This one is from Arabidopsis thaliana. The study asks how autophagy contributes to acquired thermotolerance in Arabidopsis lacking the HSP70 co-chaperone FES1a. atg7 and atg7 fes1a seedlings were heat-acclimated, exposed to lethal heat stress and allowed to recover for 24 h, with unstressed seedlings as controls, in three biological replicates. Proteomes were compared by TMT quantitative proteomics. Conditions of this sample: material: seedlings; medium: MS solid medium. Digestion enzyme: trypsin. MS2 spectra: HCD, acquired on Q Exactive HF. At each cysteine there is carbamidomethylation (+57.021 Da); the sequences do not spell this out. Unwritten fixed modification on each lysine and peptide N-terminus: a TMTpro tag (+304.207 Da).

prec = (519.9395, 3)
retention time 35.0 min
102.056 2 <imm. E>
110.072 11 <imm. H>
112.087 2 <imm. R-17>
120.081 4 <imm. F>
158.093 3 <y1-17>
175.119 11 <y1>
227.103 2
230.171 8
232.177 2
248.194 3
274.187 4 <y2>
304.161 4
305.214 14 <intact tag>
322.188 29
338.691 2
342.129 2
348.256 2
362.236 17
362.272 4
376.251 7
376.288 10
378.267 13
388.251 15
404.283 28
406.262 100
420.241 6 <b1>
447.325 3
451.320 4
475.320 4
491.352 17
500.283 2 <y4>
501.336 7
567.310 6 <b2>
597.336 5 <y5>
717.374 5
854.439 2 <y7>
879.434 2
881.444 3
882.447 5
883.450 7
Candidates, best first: {"DFHEQPPEVR": "90%"}
Chemical formula: C63[13C]7H105N17[15N]2O21 | Precursor error: +3.8 ppm | Explained intensity: 19% | Bonds covered: 7 of 9 | Neutral mass: 1556.797 Da